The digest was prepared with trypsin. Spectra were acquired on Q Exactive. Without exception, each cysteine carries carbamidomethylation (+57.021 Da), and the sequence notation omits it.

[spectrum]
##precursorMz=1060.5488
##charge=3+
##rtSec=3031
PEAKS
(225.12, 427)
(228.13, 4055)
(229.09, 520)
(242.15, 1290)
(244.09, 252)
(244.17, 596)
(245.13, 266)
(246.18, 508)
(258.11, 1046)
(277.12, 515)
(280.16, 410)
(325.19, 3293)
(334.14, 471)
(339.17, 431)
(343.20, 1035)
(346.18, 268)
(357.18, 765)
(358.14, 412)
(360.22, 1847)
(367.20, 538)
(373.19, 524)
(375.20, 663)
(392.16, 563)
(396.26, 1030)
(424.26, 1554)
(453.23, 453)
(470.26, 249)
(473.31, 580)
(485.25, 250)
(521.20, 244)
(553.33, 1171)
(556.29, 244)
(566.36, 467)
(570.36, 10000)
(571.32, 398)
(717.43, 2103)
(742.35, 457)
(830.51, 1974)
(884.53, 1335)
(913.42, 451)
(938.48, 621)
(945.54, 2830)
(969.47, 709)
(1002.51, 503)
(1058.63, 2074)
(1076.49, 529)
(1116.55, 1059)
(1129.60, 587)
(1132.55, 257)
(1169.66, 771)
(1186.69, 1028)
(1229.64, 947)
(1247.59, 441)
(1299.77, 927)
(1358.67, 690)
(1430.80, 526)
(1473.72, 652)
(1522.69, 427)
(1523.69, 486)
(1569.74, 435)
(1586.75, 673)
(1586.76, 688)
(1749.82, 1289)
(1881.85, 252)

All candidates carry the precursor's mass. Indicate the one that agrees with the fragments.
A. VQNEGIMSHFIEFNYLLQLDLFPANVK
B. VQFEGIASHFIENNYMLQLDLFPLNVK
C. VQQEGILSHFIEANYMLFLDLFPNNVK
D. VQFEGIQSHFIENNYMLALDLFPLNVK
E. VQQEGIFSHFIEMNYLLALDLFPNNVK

Which one? B, VQFEGIASHFIENNYMLQLDLFPLNVK.

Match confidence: high
Fragment ions: 246.18 y2, 360.22 y3, 473.31 y4, 570.36 y5, 717.43 y6, 830.51 y7, 945.54 y8, 1058.63 y9, 1186.69 y10, 1299.77 y11, 1430.80 y12, 228.13 b2, 375.20 b3, 969.47 b9, 485.25 b9^2, 1116.55 b10, 1229.64 b11, 1358.67 b12, 1586.76 b14, 1749.82 b15, 343.20 y3-NH3, 553.33 y5-NH3, 1169.66 y10-NH3, 1569.74 b14-NH3, 229.09 internal NN, 242.15 internal LQ, 244.09 internal EN, 245.13 internal ML, 277.12 internal FE, 325.19 internal PLN, 334.14 internal FEG, 339.17 internal IEN-H2O, 357.18 internal IEN, 358.14 internal ENN, 373.19 internal MLQ, 392.16 internal NNY, 424.26 internal PLNV, 470.26 internal LQLD, 521.20 internal ENNY